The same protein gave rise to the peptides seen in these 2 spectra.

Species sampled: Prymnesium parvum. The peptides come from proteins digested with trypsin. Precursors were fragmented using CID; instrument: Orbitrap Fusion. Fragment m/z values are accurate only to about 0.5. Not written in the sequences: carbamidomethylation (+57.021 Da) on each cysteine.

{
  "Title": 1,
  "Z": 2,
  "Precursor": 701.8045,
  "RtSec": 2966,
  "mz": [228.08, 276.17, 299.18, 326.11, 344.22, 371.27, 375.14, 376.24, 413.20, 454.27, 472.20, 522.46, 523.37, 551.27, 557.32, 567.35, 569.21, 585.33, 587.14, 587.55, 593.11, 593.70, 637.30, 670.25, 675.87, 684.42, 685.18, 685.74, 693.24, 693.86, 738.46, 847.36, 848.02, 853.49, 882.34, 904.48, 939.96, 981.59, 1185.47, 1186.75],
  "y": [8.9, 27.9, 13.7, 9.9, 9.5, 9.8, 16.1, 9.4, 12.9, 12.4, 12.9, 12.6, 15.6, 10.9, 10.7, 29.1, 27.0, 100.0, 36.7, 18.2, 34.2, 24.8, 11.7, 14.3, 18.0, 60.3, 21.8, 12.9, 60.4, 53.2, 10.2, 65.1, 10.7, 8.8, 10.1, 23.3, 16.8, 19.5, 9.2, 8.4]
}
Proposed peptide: SMGM(+15.99)QNTDFVTR - 0.85; or SM(+15.99)GMQNTDFVTR - 0.15
Identified fragments for the first candidate: b3 or y2 (276.17); y3 (375.14); y4 (522.46); a5 (523.37); b5 (551.27); y10²⁺ (593.11); y5 (637.30); precursor-H2O²⁺ (693.24); y6 (738.46)

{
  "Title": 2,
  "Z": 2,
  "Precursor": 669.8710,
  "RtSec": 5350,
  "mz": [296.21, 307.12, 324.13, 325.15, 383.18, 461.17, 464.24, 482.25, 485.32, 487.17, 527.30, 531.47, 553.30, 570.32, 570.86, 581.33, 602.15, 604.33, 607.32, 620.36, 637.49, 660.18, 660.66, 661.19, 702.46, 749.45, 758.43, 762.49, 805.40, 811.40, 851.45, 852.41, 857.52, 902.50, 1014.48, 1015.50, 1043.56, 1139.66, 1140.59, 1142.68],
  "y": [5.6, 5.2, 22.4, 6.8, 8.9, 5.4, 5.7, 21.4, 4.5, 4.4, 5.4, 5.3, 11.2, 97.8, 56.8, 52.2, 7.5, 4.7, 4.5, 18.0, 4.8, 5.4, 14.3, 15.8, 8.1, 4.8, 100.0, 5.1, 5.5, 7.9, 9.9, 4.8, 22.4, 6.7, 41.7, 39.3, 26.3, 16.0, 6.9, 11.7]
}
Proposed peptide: VPVGEVPPELFR - 0.99
Identified fragments: b3 (296.21); b5-H2O (464.24); b5 (482.25); a6 (553.30); b6 (581.33); y11²⁺ (620.36); precursor-H2O²⁺ (660.66); y6 (758.43); y7 (857.52); y9 (1043.56); y10 (1142.68)

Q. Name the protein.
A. Assimilatory sulfite reductase (ferredoxin) (AB1Y20_008650, A0AB34IV53).

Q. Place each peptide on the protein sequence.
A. VPVGEVPPELFR (147-158), SMGMQNTDFVTR (557-568).

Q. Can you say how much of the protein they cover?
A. Covered: 24 of 720 residues = 3%.